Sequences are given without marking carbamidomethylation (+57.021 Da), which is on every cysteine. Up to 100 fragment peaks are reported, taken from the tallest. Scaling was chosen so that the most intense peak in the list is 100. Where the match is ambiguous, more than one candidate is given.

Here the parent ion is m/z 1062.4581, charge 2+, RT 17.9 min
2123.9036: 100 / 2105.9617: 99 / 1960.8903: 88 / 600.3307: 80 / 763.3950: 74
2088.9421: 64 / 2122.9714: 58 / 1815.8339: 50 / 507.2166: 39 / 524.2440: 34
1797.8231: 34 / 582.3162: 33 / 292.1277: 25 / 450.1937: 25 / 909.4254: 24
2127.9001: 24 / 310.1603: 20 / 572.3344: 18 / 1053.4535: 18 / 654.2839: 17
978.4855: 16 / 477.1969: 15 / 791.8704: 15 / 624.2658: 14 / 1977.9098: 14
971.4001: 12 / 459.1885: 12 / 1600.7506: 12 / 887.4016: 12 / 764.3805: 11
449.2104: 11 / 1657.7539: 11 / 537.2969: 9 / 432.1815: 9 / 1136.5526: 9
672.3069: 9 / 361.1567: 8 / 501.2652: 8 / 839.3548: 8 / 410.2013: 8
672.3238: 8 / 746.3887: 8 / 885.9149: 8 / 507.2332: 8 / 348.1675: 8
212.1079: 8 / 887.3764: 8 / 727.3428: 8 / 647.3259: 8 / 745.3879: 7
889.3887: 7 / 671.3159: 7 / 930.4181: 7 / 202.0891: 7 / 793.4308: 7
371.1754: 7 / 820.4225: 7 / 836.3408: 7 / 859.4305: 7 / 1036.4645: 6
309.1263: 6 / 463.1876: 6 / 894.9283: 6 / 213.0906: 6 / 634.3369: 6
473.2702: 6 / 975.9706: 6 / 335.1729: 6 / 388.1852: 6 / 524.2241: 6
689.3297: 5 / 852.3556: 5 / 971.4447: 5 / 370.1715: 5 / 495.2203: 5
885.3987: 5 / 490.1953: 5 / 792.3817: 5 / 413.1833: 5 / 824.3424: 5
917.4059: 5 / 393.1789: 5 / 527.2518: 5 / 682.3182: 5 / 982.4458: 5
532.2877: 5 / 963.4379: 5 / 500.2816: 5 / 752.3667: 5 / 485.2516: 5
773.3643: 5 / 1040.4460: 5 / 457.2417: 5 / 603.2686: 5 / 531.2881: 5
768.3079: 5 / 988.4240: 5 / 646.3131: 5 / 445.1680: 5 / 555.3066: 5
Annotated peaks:
ion	m/z
parent	2123.90
parent-18^2	1053.45
b4	477.20
b5	624.27
b4-18	459.19
y4	531.29
y5	646.31
Likeliest peptide: EAFEFGSTTDYETDELNR (90%)
Calculated mass: 2122.8967 Da; Protein: YD repeat protein (Amuc_1143, B2UR84); Position in protein: 1515-1532; Organism: Akkermansia muciniphila; Measured neutral mass: 2122.902 Da; Stretches of unproven order: E1-E4, G6-T13, E15-R18

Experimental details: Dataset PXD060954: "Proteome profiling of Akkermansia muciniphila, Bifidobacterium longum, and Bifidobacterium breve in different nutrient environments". Taxonomy: Akkermansia muciniphila ATCC BAA-835. Sample conditions: strain: ATCC BAA-835; treatment: monoculture; medium: BHI base medium; material: cell pellet; time: 24 h. Digestion was done with trypsin. Instrument used: timsTOF Pro.